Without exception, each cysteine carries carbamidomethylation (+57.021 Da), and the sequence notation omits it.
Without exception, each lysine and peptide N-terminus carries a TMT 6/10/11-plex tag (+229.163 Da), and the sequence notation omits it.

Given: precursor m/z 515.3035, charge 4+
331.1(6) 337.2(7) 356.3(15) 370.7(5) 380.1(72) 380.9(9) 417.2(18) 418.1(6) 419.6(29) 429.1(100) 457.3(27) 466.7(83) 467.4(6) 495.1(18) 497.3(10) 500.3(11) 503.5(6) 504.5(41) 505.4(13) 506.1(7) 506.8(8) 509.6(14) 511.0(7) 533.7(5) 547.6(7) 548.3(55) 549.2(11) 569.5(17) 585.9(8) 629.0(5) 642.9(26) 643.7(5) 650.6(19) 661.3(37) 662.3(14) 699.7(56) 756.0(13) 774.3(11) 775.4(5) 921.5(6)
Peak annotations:
y5(2+)	331.1
b7(3+) or b3(2+)	380.1
y3	417.2
y3 M+1	418.1
b8(3+)	429.1
b9(3+)	466.7
b10(3+)	504.5
precursor-H2O(4+)	511.0
b6(2+)	533.7
y4	548.3
y4 M+1	549.2
b7(2+)	569.5
b12(3+)	585.9
b8(2+)	642.9
y11(2+)	650.6
y5	661.3
y5 M+1	662.3
b9(2+)	699.7
b10(2+)	756.0
y6	774.3
y6 M+1	775.4
y7	921.5
Best hit: KGDIHGAFLIMLER [high]
Chemical formula: C88[13C]8H158N22[15N]2O23S
Calculated mass: 2057.1861 Da
Precursor error: -0.6 ppm
Explained intensity: 75%
Backbone bonds with an ion: 8 of 13
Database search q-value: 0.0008
Protein match: Vacuolar protein sorting-associated protein 8 homolog (VPS8, Q8N3P4)
Organism: Homo sapiens
Neutral mass: 2057.185 Da
Residues the ladder does not order: K1-D3, I4-G6, E13-R14

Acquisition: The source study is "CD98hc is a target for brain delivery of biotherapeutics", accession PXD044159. Sample origin: Homo sapiens. Peptides were generated by digestion with trypsin. Data were collected with CID fragmentation on Orbitrap Fusion. Low-resolution MS/MS; allow 0.5 m/z on fragment masses.